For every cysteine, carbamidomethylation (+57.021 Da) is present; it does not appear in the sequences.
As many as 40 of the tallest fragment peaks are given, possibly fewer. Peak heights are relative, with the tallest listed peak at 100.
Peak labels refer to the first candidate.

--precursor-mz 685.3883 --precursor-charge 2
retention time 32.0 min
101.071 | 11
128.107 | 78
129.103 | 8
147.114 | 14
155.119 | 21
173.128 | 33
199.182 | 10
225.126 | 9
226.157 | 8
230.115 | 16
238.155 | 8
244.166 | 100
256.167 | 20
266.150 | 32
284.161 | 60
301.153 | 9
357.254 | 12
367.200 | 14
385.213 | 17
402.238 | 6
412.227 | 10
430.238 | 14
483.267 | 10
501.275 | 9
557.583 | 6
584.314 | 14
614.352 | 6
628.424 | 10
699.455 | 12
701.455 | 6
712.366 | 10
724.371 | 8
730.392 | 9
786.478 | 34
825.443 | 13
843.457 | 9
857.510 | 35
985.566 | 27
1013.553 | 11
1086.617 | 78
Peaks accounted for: 147.11 y1; 244.17 y2; 357.25 y3; 786.48 y8; 857.51 y9; 985.57 y10; 1086.62 y11; 284.16 b2; 385.21 b3; 584.31 b5; 129.10 y1-H2O; 226.16 y2-H2O; 266.15 b2-H2O; 367.20 b3-H2O; 724.37 b7-H2O; 128.11 a1; 256.17 a2; 230.12 int. QT; 301.15 int. TQA; 101.07 Q immonium
Proposed peptide: (+42.01)-LQTQASATVAIPK, probability 0.99
Elemental formula: C60H104N16O20 | Theoretical neutral mass: 1368.7613 Da | Intensity explained: 73% | Backbone bonds with an ion: 7 of 12 | From protein: Vigilin (HDLBP, Q00341) | Protein positions: 147-159 | Protein's organism: Homo sapiens | Neutral mass: 1368.762 Da

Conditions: Organism: Homo sapiens. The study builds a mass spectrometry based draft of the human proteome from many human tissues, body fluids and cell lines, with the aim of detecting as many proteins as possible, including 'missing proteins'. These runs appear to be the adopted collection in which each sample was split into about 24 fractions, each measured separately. Digestion: trypsin. The technique used to fragment the peptides was HCD.